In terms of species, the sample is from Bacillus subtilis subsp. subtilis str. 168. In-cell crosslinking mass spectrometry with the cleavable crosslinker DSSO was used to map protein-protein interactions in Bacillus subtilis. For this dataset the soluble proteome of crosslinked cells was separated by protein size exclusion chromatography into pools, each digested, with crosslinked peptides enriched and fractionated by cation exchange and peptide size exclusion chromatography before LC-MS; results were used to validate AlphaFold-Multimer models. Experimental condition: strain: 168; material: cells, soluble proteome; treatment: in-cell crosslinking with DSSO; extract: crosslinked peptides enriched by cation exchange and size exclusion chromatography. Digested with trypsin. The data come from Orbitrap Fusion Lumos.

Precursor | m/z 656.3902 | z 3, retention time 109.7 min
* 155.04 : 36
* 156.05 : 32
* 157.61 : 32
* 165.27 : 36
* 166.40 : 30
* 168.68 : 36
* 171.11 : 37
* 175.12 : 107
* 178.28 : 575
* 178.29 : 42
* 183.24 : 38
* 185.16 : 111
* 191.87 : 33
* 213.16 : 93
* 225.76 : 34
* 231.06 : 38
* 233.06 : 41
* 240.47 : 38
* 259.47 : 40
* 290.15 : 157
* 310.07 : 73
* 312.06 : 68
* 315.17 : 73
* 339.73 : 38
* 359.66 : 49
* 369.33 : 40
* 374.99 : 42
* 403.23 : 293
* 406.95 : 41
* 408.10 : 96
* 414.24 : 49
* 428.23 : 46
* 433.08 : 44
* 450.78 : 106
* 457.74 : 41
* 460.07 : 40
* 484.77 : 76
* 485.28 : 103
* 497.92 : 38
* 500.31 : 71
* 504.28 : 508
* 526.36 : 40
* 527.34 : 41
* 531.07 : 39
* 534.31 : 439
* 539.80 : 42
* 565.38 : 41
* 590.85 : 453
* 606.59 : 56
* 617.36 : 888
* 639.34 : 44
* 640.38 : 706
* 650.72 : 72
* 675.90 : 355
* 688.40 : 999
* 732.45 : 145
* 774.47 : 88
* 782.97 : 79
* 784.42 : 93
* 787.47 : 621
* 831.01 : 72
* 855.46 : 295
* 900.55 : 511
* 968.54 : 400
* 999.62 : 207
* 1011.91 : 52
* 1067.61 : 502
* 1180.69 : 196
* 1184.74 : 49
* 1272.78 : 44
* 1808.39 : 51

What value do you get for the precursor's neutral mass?
Neutral mass: 1966.149 Da; formula: (m/z − 1.00728) × 3.

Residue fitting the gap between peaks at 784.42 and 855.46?
Taking the difference yields 71.04, in agreement with alanine (A), residue mass 71.04.

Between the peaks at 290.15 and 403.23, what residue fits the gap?
The gap amounts to 113.08; the matching residue is leucine or isoleucine (L/I) at residue mass 113.08.

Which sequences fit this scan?
TGVGVEAGIAIVIVAITLDR, probability 0.99

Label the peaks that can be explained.
688.40 -> y(6), 617.36 -> y(5), 787.47 -> y(7), 900.55 -> y(8), 504.28 -> y(4), 1067.61 -> b(12), 968.54 -> b(11), 855.46 -> b(10), 403.23 -> y(3), 999.62 -> y(9), 1180.69 -> b(13), 290.15 -> y(2), 185.16 -> internal IV-28, 175.12 -> y(1), 450.78 -> y(8)(2+), 213.16 -> internal IV, 784.42 -> b(9), 315.17 -> b(4), 500.31 -> y(9)(2+), 414.24 -> b(5), 171.11 -> internal GI

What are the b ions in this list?
b4, b5, b9, b10, b11, b12 and b13.